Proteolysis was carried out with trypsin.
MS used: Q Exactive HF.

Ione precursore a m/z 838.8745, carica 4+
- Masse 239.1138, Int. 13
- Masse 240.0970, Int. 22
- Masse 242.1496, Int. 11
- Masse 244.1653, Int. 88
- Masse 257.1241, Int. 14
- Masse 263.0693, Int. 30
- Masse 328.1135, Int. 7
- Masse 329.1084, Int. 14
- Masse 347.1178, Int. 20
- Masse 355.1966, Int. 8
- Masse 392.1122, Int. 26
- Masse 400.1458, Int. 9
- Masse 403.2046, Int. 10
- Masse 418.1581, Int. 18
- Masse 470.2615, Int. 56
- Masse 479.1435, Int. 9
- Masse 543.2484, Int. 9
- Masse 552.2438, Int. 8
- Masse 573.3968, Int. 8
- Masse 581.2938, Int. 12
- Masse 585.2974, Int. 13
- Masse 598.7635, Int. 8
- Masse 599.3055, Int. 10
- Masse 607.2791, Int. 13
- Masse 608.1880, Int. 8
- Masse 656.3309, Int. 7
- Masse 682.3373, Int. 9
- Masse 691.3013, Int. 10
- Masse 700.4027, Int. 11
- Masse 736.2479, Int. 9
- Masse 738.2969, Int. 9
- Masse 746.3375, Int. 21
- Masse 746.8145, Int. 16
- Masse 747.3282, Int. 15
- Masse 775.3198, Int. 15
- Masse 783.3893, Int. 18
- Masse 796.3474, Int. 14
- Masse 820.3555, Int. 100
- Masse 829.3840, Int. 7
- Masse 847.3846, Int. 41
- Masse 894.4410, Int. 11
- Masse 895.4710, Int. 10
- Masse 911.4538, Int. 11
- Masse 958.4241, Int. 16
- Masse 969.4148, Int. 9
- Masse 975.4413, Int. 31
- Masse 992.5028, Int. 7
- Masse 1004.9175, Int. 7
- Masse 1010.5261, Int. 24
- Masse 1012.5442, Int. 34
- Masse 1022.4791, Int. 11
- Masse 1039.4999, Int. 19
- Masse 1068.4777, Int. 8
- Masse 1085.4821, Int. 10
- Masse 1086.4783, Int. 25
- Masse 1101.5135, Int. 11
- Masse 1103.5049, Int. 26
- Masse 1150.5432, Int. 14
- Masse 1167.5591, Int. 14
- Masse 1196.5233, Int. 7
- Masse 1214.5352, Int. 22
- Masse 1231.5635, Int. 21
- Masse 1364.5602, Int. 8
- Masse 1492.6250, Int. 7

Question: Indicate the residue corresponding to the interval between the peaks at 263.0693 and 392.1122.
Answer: They sit 129.0429 apart, and that matches glutamate (E) (residue mass 129.0426).

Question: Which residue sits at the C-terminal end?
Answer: Lysine, written K.

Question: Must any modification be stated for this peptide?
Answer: The answer is yes: oxidation on M1 and oxidation on M25.

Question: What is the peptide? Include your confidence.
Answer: M[Oxidation]DESEQTGLKNDQVSGSDAIQQQTM[Oxidation]EPEPK
Match confidence: high
Alternative assignments: n/a

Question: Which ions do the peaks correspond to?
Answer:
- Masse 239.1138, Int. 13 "unknown"
- Masse 240.0970, Int. 22 "unknown"
- Masse 242.1496, Int. 11 "int(IQ)"
- Masse 244.1653, Int. 88 "y2"
- Masse 257.1241, Int. 14 "int(QQ)"
- Masse 263.0693, Int. 30 "b2"
- Masse 328.1135, Int. 7 "b3-CH4SO"
- Masse 329.1084, Int. 14 "unknown"
- Masse 347.1178, Int. 20 "int(SGSD)"
- Masse 355.1966, Int. 8 "y3-H2O"
- Masse 392.1122, Int. 26 "b3"
- Masse 400.1458, Int. 9 "unknown"
- Masse 403.2046, Int. 10 "unknown"
- Masse 418.1581, Int. 18 "unknown"
- Masse 470.2615, Int. 56 "y4"
- Masse 479.1435, Int. 9 "b4"
- Masse 543.2484, Int. 9 "y9-H2O^2"
- Masse 552.2438, Int. 8 "unknown"
- Masse 573.3968, Int. 8 "unknown"
- Masse 581.2938, Int. 12 "y5-H2O"
- Masse 585.2974, Int. 13 "unknown"
- Masse 598.7635, Int. 8 "unknown"
- Masse 599.3055, Int. 10 "y5"
- Masse 607.2791, Int. 13 "y10-H2O^2"
- Masse 608.1880, Int. 8 "b5"
- Masse 656.3309, Int. 7 "unknown"
- Masse 682.3373, Int. 9 "y6-CH4SO"
- Masse 691.3013, Int. 10 "unknown"
- Masse 700.4027, Int. 11 "unknown"
- Masse 736.2479, Int. 9 "b6"
- Masse 738.2969, Int. 9 "b13-NH3^2"
- Masse 746.3375, Int. 21 "y6"
- Masse 746.8145, Int. 16 "b13^2"
- Masse 747.3282, Int. 15 "unknown"
- Masse 775.3198, Int. 15 "unknown"
- Masse 783.3893, Int. 18 "y7-CH4SO"
- Masse 796.3474, Int. 14 "b14^2"
- Masse 820.3555, Int. 100 "unknown"
- Masse 829.3840, Int. 7 "y7-H2O"
- Masse 847.3846, Int. 41 "y7"
- Masse 894.4410, Int. 11 "unknown"
- Masse 895.4710, Int. 10 "unknown"
- Masse 911.4538, Int. 11 "unknown"
- Masse 958.4241, Int. 16 "y8-NH3"
- Masse 969.4148, Int. 9 "b18^2"
- Masse 975.4413, Int. 31 "y8"
- Masse 992.5028, Int. 7 "unknown"
- Masse 1004.9175, Int. 7 "b19^2"
- Masse 1010.5261, Int. 24 "unknown"
- Masse 1012.5442, Int. 34 "unknown"
- Masse 1022.4791, Int. 11 "unknown"
- Masse 1039.4999, Int. 19 "y9-CH4SO"
- Masse 1068.4777, Int. 8 "unknown"
- Masse 1085.4821, Int. 10 "y9-H2O"
- Masse 1086.4783, Int. 25 "y9-NH3"
- Masse 1101.5135, Int. 11 "unknown"
- Masse 1103.5049, Int. 26 "y9"
- Masse 1150.5432, Int. 14 "unknown"
- Masse 1167.5591, Int. 14 "y10-CH4SO"
- Masse 1196.5233, Int. 7 "unknown"
- Masse 1214.5352, Int. 22 "y10-NH3"
- Masse 1231.5635, Int. 21 "y10"
- Masse 1364.5602, Int. 8 "b12"
- Masse 1492.6250, Int. 7 "b13"